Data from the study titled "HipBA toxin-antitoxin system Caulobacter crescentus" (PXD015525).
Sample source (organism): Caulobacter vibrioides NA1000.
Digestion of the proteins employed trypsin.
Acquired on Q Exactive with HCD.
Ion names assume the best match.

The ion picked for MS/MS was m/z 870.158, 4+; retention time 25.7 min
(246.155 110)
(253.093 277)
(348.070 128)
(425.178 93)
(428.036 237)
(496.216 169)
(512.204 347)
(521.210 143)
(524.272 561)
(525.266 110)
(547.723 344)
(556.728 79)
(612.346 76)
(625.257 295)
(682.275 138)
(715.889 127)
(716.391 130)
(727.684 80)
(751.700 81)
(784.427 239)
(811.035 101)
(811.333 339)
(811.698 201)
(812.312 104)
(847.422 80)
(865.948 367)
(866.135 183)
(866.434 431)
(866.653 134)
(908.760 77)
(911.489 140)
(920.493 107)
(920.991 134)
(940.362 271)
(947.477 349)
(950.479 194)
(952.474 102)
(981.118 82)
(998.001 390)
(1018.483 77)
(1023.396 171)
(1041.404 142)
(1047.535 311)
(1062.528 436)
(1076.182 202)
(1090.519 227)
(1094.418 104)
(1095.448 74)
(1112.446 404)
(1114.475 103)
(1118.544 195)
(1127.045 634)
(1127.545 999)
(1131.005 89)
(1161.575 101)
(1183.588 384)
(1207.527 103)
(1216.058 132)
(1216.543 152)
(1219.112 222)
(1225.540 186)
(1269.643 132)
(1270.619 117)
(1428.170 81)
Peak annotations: 950.479 y8, 1047.535 y9 +P, 524.272 y9(2+), 1161.575 y10 +N, 715.889 y12(2+) +RL, 784.427 y13(2+) +H, 865.948 y14(2+) +Y, 947.477 y15(2+) +Y, 998.001 y16(2+) +T, 1062.528 y17(2+) +E, 1127.045 y18(2+) +E, 751.700 y18(3+), 1183.588 y19(2+) +L, 1219.112 y20(2+) +A, 1269.643 y21(2+) +T, 1018.483 y26(3+), 253.093 b2 +HD, 425.178 b4 +TA, 496.216 b5 +A, 625.257 b6 +E, 682.275 b7 +G, 811.333 b8 +E, 940.362 b9 +E, 1041.404 b10 +T, 521.210 b10(2+), 1112.446 b11 +A, 556.728 b11(2+), 1225.540 b12 +L, 1216.058 b21(2+), 811.035 b21(3+), 1118.544 y18-NH3(2+), 1023.396 b10-H2O, 512.204 b10-H2O(2+), 547.723 b11-H2O(2+), 1207.527 b12-H2O, 716.391 y12(2+) isotope, 1127.545 y18(2+) isotope
Peptide matches:
- HDTAAEGEETALEETYYHRLNPPQGFAFQR (prob. 99%)
Chemical formula: C153H221N43O51; Calculated mass: 3476.6022 Da; Protein: Myo-inositol catabolism protein IolB (iolB, A0A0H3C7W4); Residues: 175-204; Residues the ladder does not order: H1-D2, T3-A4, R19-L20, P23-R30